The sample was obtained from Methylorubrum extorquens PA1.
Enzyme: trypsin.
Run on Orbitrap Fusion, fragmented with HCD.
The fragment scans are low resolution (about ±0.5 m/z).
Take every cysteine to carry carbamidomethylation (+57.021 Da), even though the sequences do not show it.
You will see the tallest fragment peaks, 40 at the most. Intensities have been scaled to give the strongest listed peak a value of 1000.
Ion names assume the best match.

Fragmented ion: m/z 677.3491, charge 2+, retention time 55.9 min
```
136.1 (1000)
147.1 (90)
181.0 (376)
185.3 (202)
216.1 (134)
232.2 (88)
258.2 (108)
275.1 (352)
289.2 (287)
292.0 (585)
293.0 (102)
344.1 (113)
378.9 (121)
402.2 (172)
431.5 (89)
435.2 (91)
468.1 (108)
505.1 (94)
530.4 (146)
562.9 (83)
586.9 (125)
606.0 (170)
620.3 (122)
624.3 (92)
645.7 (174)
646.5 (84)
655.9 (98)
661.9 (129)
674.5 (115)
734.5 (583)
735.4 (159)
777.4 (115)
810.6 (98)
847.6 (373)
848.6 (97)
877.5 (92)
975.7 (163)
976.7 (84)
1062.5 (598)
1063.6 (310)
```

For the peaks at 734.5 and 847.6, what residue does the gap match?
The spacing comes out at 113.1. That corresponds to leucine or isoleucine (L/I), residue mass 113.1.

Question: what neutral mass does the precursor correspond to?
1352.684 Da. Working: subtract the proton mass 1.00728 from the m/z, then multiply by 2.

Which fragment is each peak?
232.2: y2+
275.1: b2-NH3+
289.2: y3+
292.0: b2+
378.9: b3+
402.2: y4+
530.4: y5+
620.3: b5+
734.5: y7+
735.4: y7+ isotope
847.6: y8+
848.6: y8+ isotope
975.7: y9+
976.7: y9+ isotope
1062.5: y10+
1063.6: y10+ isotope

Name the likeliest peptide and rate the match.
YQSQLGFQIGGR, probability 0.99